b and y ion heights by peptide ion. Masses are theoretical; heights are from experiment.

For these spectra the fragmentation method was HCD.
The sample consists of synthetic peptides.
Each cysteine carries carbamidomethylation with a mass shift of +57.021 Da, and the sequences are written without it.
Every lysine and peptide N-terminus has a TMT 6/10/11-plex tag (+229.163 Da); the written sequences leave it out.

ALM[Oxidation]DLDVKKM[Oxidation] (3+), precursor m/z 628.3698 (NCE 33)
301.207 14 b1
414.291 9 b2
440.788 4 y3++
490.322 100 y4++
523.311 4 y2
547.836 7 y5++
561.327 3 b3
604.378 79 y6++
661.891 6 y7++
676.354 33 b4
680.899 7 b8++
735.409 3 y8++
789.438 3 b5
791.951 8 y9++
904.465 27 b6

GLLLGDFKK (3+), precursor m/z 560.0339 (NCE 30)
287.192 4 b1
367.270 2 y2++
376.276 6 y1
400.276 7 b2
440.805 100 y3++
498.318 4 y4++
513.360 7 b3
526.829 9 y5++
583.371 10 y6++
626.444 5 b4
639.913 9 y7++
651.913 4 b8++
683.465 2 b5
696.455 4 y8++
798.492 44 b6
880.602 1 y3
1052.651 2 y5

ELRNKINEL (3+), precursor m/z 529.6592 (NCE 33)
132.102 10 y1
314.703 20 b3++
359.213 70 b1
371.724 10 b4++
472.297 20 b2
480.290 20 y6++
558.340 10 y7++
614.882 100 y8++

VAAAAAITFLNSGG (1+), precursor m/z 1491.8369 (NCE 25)
400.276 17 b2
471.313 12 b3
542.350 21 b4
613.387 47 b5
684.424 85 b6
797.508 100 b7
898.556 68 b8
1045.624 15 b9
1158.708 22 b10

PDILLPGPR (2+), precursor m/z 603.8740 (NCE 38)
175.119 14 y1
272.172 7 y2
329.193 3 y3
426.246 43 y4
442.250 100 b2
539.330 12 y5
555.334 42 b3
652.414 17 y6
668.418 83 b4
765.498 75 y7
781.502 64 b5
878.555 2 b6
880.525 8 y8
935.576 11 b7

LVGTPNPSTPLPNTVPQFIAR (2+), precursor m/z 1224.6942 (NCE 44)
175.119 24 y1
246.156 6 y2
343.254 100 b1
359.240 4 y3
442.323 42 b2
499.344 50 b3
506.309 6 y4
600.392 28 b4
731.420 36 y6
811.488 14 b6
830.488 8 y7
931.536 4 y8
1045.579 3 y9
1096.620 5 b9
1142.632 24 y10
1255.716 3 y11
1352.769 18 y12
1637.901 5 y15

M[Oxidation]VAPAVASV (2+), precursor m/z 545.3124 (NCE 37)
118.086 14 y1
205.118 43 y2
276.155 4 y3
377.206 9 b1
476.274 18 b2
547.311 55 b3
644.364 2 b4
715.401 100 b5
814.469 27 b6
885.507 8 b7

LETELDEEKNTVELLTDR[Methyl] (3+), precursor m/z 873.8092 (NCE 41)
189.135 100 y1
304.162 7 y2
343.254 32 b1
405.209 7 y3
472.297 29 b2
518.293 6 y4
573.345 10 b3
631.377 13 y5
702.387 21 b4
716.422 3 y10++
760.420 8 y6
773.424 5 b9++
815.471 7 b5
830.446 4 b10++
845.465 3 y12++
859.488 9 y7
880.970 3 b11++
930.498 17 b6
960.536 7 y8
1059.541 7 b7
1074.579 4 y9
1188.583 5 b8

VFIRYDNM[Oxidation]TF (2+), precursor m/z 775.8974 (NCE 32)
166.086 6 y1
267.134 11 y2
329.239 24 b1
454.781 2 b5++
476.307 19 b2
512.295 100 b6++
569.316 17 b7++
589.391 14 b3
642.834 7 b8++
693.358 9 b9++
745.492 3 b4
962.404 1 y7
1023.582 6 b6
1075.488 2 y8
1137.625 3 b7
1222.556 7 y9
1284.661 1 b8